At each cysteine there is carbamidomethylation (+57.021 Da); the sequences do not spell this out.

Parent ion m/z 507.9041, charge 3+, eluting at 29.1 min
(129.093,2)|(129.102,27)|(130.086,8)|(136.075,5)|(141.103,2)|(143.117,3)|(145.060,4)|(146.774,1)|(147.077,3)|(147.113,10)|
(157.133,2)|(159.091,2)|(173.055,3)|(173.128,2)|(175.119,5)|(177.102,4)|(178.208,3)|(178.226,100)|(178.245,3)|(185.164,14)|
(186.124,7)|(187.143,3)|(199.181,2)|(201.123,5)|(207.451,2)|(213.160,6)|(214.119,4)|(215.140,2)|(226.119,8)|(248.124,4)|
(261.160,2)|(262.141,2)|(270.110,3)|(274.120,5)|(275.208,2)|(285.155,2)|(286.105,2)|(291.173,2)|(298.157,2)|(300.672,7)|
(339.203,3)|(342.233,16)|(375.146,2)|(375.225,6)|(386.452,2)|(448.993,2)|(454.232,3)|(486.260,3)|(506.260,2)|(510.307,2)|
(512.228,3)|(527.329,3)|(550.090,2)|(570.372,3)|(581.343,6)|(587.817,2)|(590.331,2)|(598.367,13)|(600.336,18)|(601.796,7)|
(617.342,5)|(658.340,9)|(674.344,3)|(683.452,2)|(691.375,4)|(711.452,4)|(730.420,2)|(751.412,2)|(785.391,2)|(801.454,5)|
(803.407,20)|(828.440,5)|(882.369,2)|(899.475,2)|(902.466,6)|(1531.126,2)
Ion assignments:
129.102: y1-18
130.086: y1-17
145.060: a2
147.113: y1
159.091: imm W
173.055: b2
275.208: y2
590.331: y4
601.796: y10^2
674.344: y5-17
691.375: y5
828.440: y6
899.475: y7
Shortlist: {"DGFSSEAHTEWKK": "90%"}
Elemental formula: C67H96N18O23; Calculated mass: 1520.6896 Da; Share of listed intensity explained: 18%; Backbone bonds with an ion: 8 of 12; Neutral mass: 1520.690 Da

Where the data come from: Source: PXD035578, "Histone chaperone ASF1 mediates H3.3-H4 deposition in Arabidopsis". The biological material was derived from Arabidopsis thaliana. Experimental condition: strain: Col-0; method: IP-MS, 140 min gradient, Orbitrap. Proteolytic enzyme: trypsin. The data were collected using HCD fragmentation.